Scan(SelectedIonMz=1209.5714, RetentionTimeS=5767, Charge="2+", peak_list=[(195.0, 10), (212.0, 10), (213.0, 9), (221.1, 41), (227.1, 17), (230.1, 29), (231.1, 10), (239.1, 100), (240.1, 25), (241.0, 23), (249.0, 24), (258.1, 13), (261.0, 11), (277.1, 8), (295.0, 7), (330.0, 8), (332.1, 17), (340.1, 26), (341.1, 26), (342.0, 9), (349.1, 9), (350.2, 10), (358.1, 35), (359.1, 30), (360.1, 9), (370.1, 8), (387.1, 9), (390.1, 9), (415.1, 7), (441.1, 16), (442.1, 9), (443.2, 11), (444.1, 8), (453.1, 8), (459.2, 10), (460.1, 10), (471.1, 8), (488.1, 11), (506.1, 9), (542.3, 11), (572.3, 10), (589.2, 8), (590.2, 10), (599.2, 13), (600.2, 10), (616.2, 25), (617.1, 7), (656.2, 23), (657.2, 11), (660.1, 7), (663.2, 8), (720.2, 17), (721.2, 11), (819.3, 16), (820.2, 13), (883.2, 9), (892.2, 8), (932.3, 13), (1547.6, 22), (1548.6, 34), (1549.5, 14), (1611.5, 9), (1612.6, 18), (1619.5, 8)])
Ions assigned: y2 = 261.0; y3 = 358.1; y6 = 663.2; y7 = 720.2; y8 = 883.2; y14 = 1611.5; b2 = 249.0; b3 = 350.2; y3-H2O = 340.1; y3-NH3 = 341.1; y4-NH3 = 488.1; b3-H2O = 332.1; b4-H2O = 460.1; b5-NH3 = 590.2; a2 = 221.1; y7 isotope = 721.2
Peptide: TFTQEEAPELFEIYGGTM[+15.9949]PNK
How sure: 90%
Also possible: n/a
Chemical formula: C108H160N24O37S
Bonds covered: 8 of 20
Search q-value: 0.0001
Measured neutral mass: 2417.128 Da
Order not fixed by the main ion series: T1-F2, Q4-A7, P8-I13, G16-M18, N20-K21

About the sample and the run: Species in the dataset: Vibrio cholerae O1 biovar El Tor str. N16961 and Vibrio phage ICP1_2006_E. Conditions of this sample: strain: ICP1_2006_Dha_E deltaCRISPR deltacas2-3; material: purified ICP1 virions; genotype: PLE-negative host; treatment: infection with ICP1_2006_Dha_E deltaCRISPR deltacas2-3 at MOI 2.5. The peptides result from digestion with trypsin. Precursors were fragmented using HCD; instrument: Orbitrap Fusion Lumos. Fragment m/z values are accurate only to about 0.5.